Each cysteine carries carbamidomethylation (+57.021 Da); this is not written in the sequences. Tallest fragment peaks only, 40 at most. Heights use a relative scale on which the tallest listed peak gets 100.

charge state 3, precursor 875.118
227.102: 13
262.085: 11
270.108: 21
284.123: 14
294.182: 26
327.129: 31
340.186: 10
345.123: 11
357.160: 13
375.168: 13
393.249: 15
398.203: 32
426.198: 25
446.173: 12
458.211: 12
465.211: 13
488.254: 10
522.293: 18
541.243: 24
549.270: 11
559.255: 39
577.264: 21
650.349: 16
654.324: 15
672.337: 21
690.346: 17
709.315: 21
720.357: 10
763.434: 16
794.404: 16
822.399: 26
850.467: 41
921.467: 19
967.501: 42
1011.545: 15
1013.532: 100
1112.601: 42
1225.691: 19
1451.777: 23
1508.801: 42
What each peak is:
227.102 → int PE
262.085 → int TC
270.108 → int PGD
284.123 → int GPE
294.182 → y2
327.129 → int PGDG
340.186 → int PEL
345.123 → b3-H2O
357.160 → int CTL-H2O
375.168 → int CTL
393.249 → y3
426.198 → int PGDGV
446.173 → b4-H2O
488.254 → int CTLI
522.293 → y4
549.270 → a5
559.255 → b5-H2O
577.264 → b5
650.349 → y5
672.337 → b6-H2O
690.346 → b6
763.434 → y6
850.467 → y7
967.501 → y18²⁺
1013.532 → y8
1112.601 → y9
1225.691 → y10
1451.777 → y12
1508.801 → y13
Leading candidate: TTCTLIPGDGVGPELVYSLQEVFK
Confidence: 99%
Mods: only the fixed ones
Calculated mass: 2622.3251 Da
Backbone bonds with an ion: 13 of 23
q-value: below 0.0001
From protein: Isocitric dehydrogenase subunit beta (Idh3b, Q9VD58)
Observed mass: 2622.332 Da
Order not shown by the fragments: T1-L5, P7-V11, P13-E14, F23-K24

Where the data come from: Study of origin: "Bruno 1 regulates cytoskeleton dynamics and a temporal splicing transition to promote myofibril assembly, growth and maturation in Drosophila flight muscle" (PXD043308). Sample species: Drosophila melanogaster. Recorded for this sample: material: flight muscle. For digestion, trypsin was used. The instrument in this experiment was Q Exactive HF; ions were fragmented by HCD.